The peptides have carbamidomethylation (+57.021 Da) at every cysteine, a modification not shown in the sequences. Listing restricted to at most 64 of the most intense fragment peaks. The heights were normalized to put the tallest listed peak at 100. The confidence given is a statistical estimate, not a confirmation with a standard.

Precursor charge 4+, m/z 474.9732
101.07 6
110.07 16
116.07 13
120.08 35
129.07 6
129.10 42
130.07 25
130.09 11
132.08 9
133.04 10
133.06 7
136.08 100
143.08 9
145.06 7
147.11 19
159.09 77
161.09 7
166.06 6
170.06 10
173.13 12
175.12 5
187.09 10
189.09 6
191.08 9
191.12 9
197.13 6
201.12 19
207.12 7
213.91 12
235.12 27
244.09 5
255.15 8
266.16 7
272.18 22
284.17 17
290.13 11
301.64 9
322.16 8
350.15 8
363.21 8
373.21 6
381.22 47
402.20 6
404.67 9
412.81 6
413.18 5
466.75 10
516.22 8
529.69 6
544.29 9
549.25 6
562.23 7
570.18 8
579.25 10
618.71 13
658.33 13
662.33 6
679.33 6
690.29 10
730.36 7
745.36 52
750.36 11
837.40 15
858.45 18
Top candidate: SGKECQYWISNYPHK
Certainty: very high
Molecular formula: C85H121N23O25S
Calculated mass: 1895.8625 Da
Error: +0.6 ppm
Matched intensity: 62%
Cleavages seen: 11 of 14
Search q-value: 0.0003
Precursor neutral mass: 1895.864 Da
Order not fixed by the main ion series: S1-G2, K3-E4, Y7-W8
Annotation: Q immonium 101.07 | H immonium 110.07 | y1-H2O 129.10 | y1-NH3 130.09 | C(cam) immonium 133.04 | Y immonium 136.08 | b2 145.06 | y1 147.11 | W immonium 159.09 | IS-CO internal 173.13 | y3²⁺ 191.12 | IS internal 201.12 | PH-CO internal 207.12 | PH internal 235.12 | b3-H2O 255.15 | y2-H2O 266.16 | y2 284.17 | YW-CO internal 322.16 | YW internal 350.15 | y3-H2O 363.21 | y3 381.22 | b4 402.20 | y4 544.29 | b5 562.23 | y5 658.33 | b6 690.29 | y6 745.36 | y7 858.45

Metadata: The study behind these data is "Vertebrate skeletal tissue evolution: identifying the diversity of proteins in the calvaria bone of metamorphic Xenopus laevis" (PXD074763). The sample was sourced from Xenopus laevis. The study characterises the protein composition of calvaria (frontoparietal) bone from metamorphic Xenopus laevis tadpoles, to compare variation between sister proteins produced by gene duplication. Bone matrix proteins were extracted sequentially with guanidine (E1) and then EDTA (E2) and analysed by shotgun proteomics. Sample conditions: material: calvaria bone (frontoparietal); time: stage NF60 (metamorphic tadpole). The proteins were cleaved with trypsin. Which instrument and fragmentation? Q Exactive HF-X and HCD.